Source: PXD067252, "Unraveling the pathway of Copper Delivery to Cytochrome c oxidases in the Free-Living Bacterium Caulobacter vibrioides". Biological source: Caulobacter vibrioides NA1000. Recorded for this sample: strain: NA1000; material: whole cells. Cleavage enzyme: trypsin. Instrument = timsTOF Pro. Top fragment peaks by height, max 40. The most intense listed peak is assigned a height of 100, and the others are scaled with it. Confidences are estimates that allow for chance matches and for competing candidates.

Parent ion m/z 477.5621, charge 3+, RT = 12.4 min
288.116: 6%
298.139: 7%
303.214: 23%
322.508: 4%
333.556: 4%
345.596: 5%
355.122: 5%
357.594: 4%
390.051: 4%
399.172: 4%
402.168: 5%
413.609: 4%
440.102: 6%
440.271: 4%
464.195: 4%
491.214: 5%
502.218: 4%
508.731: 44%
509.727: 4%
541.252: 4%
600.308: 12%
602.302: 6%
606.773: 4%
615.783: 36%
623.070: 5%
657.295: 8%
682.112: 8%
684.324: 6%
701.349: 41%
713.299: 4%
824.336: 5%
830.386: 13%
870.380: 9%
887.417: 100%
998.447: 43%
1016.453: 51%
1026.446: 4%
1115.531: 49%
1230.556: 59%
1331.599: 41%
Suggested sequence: VTDVEGETC[Carbamidomethyl]HKR
Assignment confidence: confident
Modifications: carbamidomethylation on C9; Calculated monoisotopic mass: 1429.6620 Da; Cleavages seen: 10 of 11; Protein match: Two-component response regulator (CCNA_02783, A0A0H3CD37); Species: Caulobacter vibrioides; Precursor neutral mass: 1429.664 Da; Order not fixed by the main ion series: K11-R12
Peak labels:
288.116: 6% "int GET"
298.139: 7% "b3-H2O"
303.214: 23% "y2"
322.508: 4% "?"
333.556: 4% "?"
345.596: 5% "?"
355.122: 5% "?"
357.594: 4% "?"
390.051: 4% "?"
399.172: 4% "?"
402.168: 5% "?"
413.609: 4% "?"
440.102: 6% "?"
440.271: 4% "y3"
464.195: 4% "?"
491.214: 5% "?"
502.218: 4% "?"
508.731: 44% "y8 2+"
509.727: 4% "?"
541.252: 4% "?"
600.308: 12% "y4"
602.302: 6% "?"
606.773: 4% "y10-H2O 2+"
615.783: 36% "y10 2+"
623.070: 5% "?"
657.295: 8% "y11-H2O 2+"
682.112: 8% "?"
684.324: 6% "y5-NH3"
701.349: 41% "y5"
713.299: 4% "?"
824.336: 5% "?"
830.386: 13% "y6"
870.380: 9% "y7-NH3"
887.417: 100% "y7"
998.447: 43% "y8-H2O"
1016.453: 51% "y8"
1026.446: 4% "?"
1115.531: 49% "y9"
1230.556: 59% "y10"
1331.599: 41% "y11"